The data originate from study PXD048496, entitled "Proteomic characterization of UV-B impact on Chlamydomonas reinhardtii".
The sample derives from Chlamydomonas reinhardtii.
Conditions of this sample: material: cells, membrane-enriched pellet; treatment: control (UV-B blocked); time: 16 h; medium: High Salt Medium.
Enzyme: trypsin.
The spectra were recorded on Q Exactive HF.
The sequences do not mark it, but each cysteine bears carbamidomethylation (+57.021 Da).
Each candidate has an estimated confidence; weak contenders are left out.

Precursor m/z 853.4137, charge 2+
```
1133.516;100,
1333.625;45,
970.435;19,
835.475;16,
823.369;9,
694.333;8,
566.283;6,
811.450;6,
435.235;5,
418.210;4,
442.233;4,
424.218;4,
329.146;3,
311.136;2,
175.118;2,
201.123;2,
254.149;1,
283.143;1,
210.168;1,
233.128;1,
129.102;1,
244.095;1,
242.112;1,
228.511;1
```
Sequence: ISATSIYFEQMPYR (confidence 99%)
Formula: C78H116N18O23S | Monoisotopic mass: 1704.8181 Da | Mass error: -3.1 ppm | Matched intensity: 85% | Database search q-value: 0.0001 | Species: Chlamydomonas reinhardtii | Residues the ladder does not order: I1-S2, A3-T4, S5-I6, P12-Y13
Peak identities: 175.118 -> y(1), 435.235 -> y(3), 566.283 -> y(4), 694.333 -> y(5), 823.369 -> y(6), 970.435 -> y(7), 1133.516 -> y(8), 1333.625 -> y(10), 201.123 -> b(2), 418.210 -> y(3)-NH3, 254.149 -> b(3)-H2O, 442.233 -> b(5)-H2O, 283.143 -> int YF-CO, 311.136 -> int YF